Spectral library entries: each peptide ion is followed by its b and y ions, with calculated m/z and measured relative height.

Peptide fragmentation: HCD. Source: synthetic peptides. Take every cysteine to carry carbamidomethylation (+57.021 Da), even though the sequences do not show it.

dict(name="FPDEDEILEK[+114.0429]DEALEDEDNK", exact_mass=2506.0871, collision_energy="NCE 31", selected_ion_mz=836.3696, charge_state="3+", mz=[147.113,245.128,261.156,360.155,376.183,505.225,604.225,620.252,710.315,723.325,733.268,749.295,831.379,846.352,862.379,933.416,959.436,1062.459,1088.478,1177.485,1419.623,1548.666,1661.750], rel_int=[170,180,639,160,300,370,240,440,140,70,440,999,90,559,959,879,320,559,290,689,130,120,70], ann=["y_1","b_2","y_2","b_3","y_3","y_4","b_5","y_5","y_11++","b_11++","b_6","y_6","y_13++","b_7","y_7","y_8","b_8","y_9","b_9","y_10","y_11","y_12","y_13"])

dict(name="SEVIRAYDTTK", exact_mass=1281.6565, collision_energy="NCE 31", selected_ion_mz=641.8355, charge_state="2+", mz=[147.113,217.082,248.160,316.150,349.208,464.235,533.798,585.336,656.373,698.336,819.436,854.437,934.463,967.521,1035.510,1066.589,1136.558], rel_int=[470,360,350,180,599,90,330,80,50,50,110,50,999,130,350,120,420], ann=["y_1","b_2","y_2","b_3","y_3","y_4","y_9++","b_5","b_6","y_6","b_7","y_7","b_8","y_8","b_9","y_9","b_10"])

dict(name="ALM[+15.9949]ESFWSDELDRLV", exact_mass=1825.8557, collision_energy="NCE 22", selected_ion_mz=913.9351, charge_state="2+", mz=[231.170,332.164,387.271,461.206,502.298,548.238,615.382,695.307,744.425,798.854,821.875,855.396,859.452,881.386,946.484,968.418,1132.563,1212.488,1279.632,1325.572,1366.664,1495.706], rel_int=[80,300,170,280,350,430,170,280,140,879,649,889,220,430,879,100,999,90,310,80,190,230], ann=["y_2","b_3","y_3","b_4","y_4","b_5","y_5","b_6","y_6","b_13++","y_13++","b_14++","y_7","b_7","y_8","b_8","y_9","b_10","y_10","b_11","y_11","y_12"])

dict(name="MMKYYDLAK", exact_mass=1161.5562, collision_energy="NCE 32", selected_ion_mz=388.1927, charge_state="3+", mz=[147.113,218.150,263.088,331.234,391.183,446.261,450.745,516.265,554.247,609.324,772.388,832.337,900.483], rel_int=[879,879,40,589,20,509,210,30,130,450,999,40,240], ann=["y_1","y_2","b_2","y_3","b_3","y_4","y_7++","y_8++","b_4","y_5","y_6","b_6","y_7"])

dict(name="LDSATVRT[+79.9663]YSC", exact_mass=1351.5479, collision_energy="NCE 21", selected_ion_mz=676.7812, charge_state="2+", mz=[179.048,229.118,266.081,316.150,387.187,429.144,488.235,519.210,562.726,587.304,587.761,620.239,743.405,766.259,865.327,966.375,1037.412,1087.482,1124.444,1174.514,1239.471], rel_int=[999,539,649,300,170,110,180,50,559,130,230,150,230,709,470,909,290,220,779,719,190], ann=["y_1","b_2","y_2","b_3","b_4","y_3","b_5","y_8++","y_9++","b_6","b_10++","y_10++","b_7","y_5","y_6","y_7","y_8","b_9","y_9","b_10","y_10"])

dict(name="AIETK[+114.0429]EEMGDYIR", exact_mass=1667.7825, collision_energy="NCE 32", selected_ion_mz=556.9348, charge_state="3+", mz=[175.119,185.128,288.203,314.171,377.681,415.219,451.266,566.293,609.769,623.315,627.793,678.317,742.838,754.355,799.380,883.398,915.442,1012.440,1254.578], rel_int=[210,350,90,40,20,10,430,160,30,999,180,130,30,569,10,500,30,589,40], ann=["y_1","b_2","y_2","b_3","y_6++","b_4","y_3","y_4","b_10++","y_5","y_9++","y_10++","y_11++","y_6","y_12++","y_7","b_7","y_8","y_9"])

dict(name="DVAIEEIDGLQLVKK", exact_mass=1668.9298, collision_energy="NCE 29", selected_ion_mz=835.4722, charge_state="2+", mz=[147.113,215.103,275.208,286.140,374.276,399.224,487.360,528.266,571.843,615.419,636.364,657.309,692.906,728.424,770.393,777.959,785.524,900.551,942.441,1013.635,1055.526,1142.678,1271.721,1384.805,1455.842], rel_int=[130,440,180,999,90,190,90,100,20,80,110,160,200,200,50,40,280,330,40,270,20,310,500,100,70], ann=["y_1","b_2","y_2","b_3","y_3","b_4","y_4","b_5","y_10++","y_5","y_11++","b_6","y_12++","y_13++","b_7","y_14++","y_7","y_8","b_9","y_9","b_10","y_10","y_11","y_12","y_13"])

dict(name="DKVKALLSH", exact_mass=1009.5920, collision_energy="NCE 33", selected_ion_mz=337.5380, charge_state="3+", mz=[156.077,235.142,243.109,244.129,271.668,334.708,343.198,356.193,384.242,384.753,469.277,471.293,540.314,542.330,668.409], rel_int=[999,30,689,120,40,90,130,340,40,20,110,20,130,30,30], ann=["y_1","y_4++","y_2","b_2","b_5++","y_6++","b_3","y_3","y_7++","b_7++","y_4","b_4","y_5","b_5","y_6"])

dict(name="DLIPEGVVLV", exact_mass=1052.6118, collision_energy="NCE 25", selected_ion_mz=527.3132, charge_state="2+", mz=[118.086,229.118,231.170,330.239,342.202,439.255,712.424,724.388,823.456,825.508], rel_int=[490,669,400,50,430,30,999,180,420,90], ann=["y_1","b_2","y_2","y_3","b_3","b_4","y_7","b_7","b_8","y_8"])

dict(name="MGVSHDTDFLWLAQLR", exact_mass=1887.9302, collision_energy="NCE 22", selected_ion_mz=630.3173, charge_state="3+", mz=[175.119,288.203,300.695,393.735,416.262,422.169,450.277,487.299,495.703,552.245,600.383,645.285,701.827,737.345,786.462,843.330,879.452,899.546,990.399,1103.483,1289.562], rel_int=[40,70,90,410,180,10,50,999,80,150,799,490,170,50,669,50,30,40,380,609,90], ann=["y_1","y_2","y_5++","y_6++","y_3","b_8++","y_7++","y_4","b_9++","b_10++","y_5","b_11++","b_12++","b_13++","y_6","b_8","y_15++","y_7","b_9","b_10","b_11"])

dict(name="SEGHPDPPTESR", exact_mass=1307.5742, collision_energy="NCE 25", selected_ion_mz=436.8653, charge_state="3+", mz=[175.119,217.082,262.151,295.151,312.125,343.677,360.651,391.194,401.190,409.177,411.162,449.717,459.701,492.241,546.757,589.294,611.278,623.242,686.347,720.295,898.427], rel_int=[20,310,220,190,440,959,220,240,20,80,310,140,30,599,519,799,170,999,699,320,250], ann=["y_1","b_2","y_2","y_5++","b_6++","y_6++","b_7++","y_3","y_7++","b_8++","b_4","y_8++","b_9++","y_4","y_10++","y_5","y_11++","b_6","y_6","b_7","y_8"])

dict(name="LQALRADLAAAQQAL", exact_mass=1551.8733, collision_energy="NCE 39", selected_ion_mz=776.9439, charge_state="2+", mz=[132.102,203.139,242.150,313.187,331.198,384.722,426.271,441.264,459.256,476.782,512.301,547.819,582.372,653.409,675.878,768.436,881.520,952.557,1023.595,1094.632,1127.617,1222.690,1240.701,1311.738,1350.749], rel_int=[420,210,500,779,70,190,50,250,20,210,80,10,180,60,20,999,350,689,719,519,10,280,20,40,20], ann=["y_1","y_2","b_2","b_3","y_3","b_7++","b_4","b_8++","y_4","b_9++","b_10++","b_11++","b_5","b_6","b_13++","b_7","b_8","b_9","b_10","b_11","y_11","b_12","y_12","y_13","b_13"])

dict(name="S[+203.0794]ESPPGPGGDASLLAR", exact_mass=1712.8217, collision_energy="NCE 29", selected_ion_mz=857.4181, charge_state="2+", mz=[175.119,555.799,604.325,630.393,647.841,802.442,956.516,1013.537,1110.590,1207.643,1294.675], rel_int=[10,60,999,30,180,10,60,40,130,40,20], ann=["y_1","y_12++","y_13++","y_6","y_14++","y_8","y_10","y_11","y_12","y_13","y_14"])